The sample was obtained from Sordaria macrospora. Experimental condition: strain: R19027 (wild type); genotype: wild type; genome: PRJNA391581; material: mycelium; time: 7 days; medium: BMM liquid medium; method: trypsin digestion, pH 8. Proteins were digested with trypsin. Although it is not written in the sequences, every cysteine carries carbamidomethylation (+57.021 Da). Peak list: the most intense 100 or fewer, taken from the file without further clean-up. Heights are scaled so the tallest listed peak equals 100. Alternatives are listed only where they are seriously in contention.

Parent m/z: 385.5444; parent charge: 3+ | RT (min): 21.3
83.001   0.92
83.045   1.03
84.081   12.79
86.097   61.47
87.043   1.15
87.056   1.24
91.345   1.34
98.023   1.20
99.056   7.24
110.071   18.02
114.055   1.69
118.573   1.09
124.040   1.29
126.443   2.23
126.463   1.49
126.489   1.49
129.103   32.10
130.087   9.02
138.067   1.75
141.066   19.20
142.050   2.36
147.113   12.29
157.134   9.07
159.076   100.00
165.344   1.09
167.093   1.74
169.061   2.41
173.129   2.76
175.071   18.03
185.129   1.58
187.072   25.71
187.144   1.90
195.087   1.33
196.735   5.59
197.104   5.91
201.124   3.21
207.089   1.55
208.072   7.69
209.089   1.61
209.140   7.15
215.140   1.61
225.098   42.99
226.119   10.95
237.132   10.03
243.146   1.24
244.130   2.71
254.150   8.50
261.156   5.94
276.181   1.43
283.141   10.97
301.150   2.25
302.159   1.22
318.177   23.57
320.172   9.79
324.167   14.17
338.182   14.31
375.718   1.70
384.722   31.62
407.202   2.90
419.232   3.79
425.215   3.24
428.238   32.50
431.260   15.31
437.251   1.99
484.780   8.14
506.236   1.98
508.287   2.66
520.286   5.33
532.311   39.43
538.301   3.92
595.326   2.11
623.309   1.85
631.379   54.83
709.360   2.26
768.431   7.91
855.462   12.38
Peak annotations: 147.113 y1 | 261.156 y2 | 318.177 y3 | 431.260 y4 | 532.311 y5 | 631.379 y6 | 768.431 y7 | 855.462 y8 | 428.238 y8^2 | 484.780 y9^2 | 187.072 b2 | 623.309 b6 | 419.232 b8^2 | 129.103 y1-H2O | 130.087 y1-NH3 | 243.146 y2-H2O | 244.130 y2-NH3 | 301.150 y3-NH3 | 375.718 y7-H2O^2 | 169.061 b2-H2O | 506.236 b5-H2O | 159.076 a2 | 157.134 internal AI-CO | 173.129 internal IS-CO | 185.129 internal AI | 187.144 internal TL-CO | 197.104 internal SH-CO | 201.124 internal IS | 207.089 internal SH-H2O | 215.140 internal TL | 225.098 internal SH | 320.172 internal ISH-H2O | 324.167 internal SHV | 338.182 internal ISH | 425.215 internal SHVT | 437.251 internal ISHV | 84.081 imm. K-NH3 | 86.097 imm. L/I | 87.056 imm. N | 110.071 imm. H
Potential peptides:
1. DAISHVTLGNK (very strong)
Formula: C49H83N15O17 | Calculated monoisotopic mass: 1153.6091 Da | Precursor mass error: +1.9 ppm | Intensity explained: 77% | Protein's organism: Sordaria macrospora | Precursor neutral mass: 1153.611 Da | Residues whose order the peaks leave open: D1-A2